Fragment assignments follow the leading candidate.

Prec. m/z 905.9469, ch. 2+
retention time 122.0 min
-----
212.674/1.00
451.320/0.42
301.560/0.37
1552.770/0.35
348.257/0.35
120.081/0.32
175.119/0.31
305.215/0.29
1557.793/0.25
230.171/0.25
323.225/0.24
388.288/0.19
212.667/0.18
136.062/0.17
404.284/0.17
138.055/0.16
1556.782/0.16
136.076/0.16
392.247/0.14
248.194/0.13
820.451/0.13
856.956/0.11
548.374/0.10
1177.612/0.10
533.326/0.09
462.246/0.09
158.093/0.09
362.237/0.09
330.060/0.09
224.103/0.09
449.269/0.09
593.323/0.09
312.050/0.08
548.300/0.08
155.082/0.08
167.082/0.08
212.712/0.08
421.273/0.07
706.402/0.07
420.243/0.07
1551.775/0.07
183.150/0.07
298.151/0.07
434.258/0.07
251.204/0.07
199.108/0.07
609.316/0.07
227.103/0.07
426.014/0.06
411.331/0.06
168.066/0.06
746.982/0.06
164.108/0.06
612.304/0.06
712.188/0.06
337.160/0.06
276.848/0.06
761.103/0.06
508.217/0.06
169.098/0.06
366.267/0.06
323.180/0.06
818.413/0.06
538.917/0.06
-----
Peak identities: 175.119 = y1; 362.237 = b1; 449.269 = b2; 593.323 = b4; 706.402 = b5; 820.451 = b6; 158.093 = y1-NH3; 462.246 = y4-H3PO4; 609.316 = y5-H3PO4; 1177.612 = y11-H3PO4; 421.273 = a2; 856.956 = precursor-H3PO4^2; 120.081 = imm F; 305.215 = tag ion
Potential peptides:
  [+304.2071]-GSSGLNLGNFFAS[+79.9663]R (0.99)
PTMs: a TMTpro tag on the N-terminus and phosphorylation on S13
Theoretical neutral mass: 1809.8736 Da
Matched intensity: 22%
Cleavages seen: 6 of 13
Taxon: Mus musculus
Precursor neutral mass: 1809.879 Da
Order not fixed by the main ion series: S3-G4, L7-S13

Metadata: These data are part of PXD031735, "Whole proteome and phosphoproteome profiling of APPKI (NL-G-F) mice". This sample is of Mus musculus origin. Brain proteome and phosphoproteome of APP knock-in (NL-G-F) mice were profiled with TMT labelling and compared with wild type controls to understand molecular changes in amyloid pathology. Experimental condition: material: brain. Proteins were cut into peptides with trypsin. Instrument: Q Exactive HF, HCD.